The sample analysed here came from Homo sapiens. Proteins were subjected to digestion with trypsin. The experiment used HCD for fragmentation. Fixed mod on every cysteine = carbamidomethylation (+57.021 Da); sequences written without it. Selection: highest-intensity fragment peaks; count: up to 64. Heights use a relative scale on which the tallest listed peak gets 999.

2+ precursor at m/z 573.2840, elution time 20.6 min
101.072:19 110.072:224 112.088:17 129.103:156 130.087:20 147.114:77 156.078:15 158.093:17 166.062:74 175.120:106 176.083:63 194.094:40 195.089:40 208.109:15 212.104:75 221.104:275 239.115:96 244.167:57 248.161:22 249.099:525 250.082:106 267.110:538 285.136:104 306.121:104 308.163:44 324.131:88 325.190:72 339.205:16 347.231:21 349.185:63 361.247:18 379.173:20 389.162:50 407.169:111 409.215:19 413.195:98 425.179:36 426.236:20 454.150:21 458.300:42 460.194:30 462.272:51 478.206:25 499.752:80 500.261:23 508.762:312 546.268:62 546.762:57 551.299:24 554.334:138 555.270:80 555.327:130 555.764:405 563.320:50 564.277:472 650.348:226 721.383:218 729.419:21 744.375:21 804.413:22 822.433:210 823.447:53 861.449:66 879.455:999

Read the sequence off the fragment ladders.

With m/z 573.2840 and charge 2+, the precursor has a neutral mass of 1144.553 Da.

In the y series, reading runs from the C-terminus and begins at water plus a proton (19.018):
y1 175.120: +156.102 = R
y3 349.185: +174.065 = perhaps S + S
y4 462.272: +113.087 = L/I
y5 563.320: +101.048 = T
y6 650.348: +87.028 = S
y7 721.383: +71.035 = A
y8 822.433: +101.050 = T
y9 879.455: +57.022 = G
Taking the last y ion from MH+ leaves 266.11 = a gap that could be E + H

For the b series, read from the N-terminus and start from a proton (1.007):
b2 267.110: +266.103 = a gap that could be E + H
b3 324.131: +57.021 = G
b4 425.179: +101.048 = T

That gives <gap 266.103>GTASTL<gap 174.065>R; these steps do not settle the rest. Read L as L or I.

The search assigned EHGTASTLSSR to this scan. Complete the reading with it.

EH accounts for the 266.103 gap (calc. 266.102).
SS accounts for the 174.065 gap (calc. 174.064).
Whole peptide: calculated 1144.547 Da, measured 1144.553.

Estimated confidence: 0.99
Fragment ions: immonium H = 110.072, immonium R-NH3 = 112.088, y1-NH3 = 158.093, y1 = 175.120, int. HG = 195.089, a2 = 239.115, b2-H2O = 249.099, b2 = 267.110, b3-H2O = 306.121, b3 = 324.131, y3 = 349.185, b4-H2O = 407.169, b4 = 425.179, y4 = 462.272, b5-H2O = 478.206, y10-H2O++ = 499.752, y10++ = 508.762, y5 = 563.320, prec-H2O++ = 564.277, y6 = 650.348, y7 = 721.383, y8 = 822.433, y9-H2O = 861.449, y9 = 879.455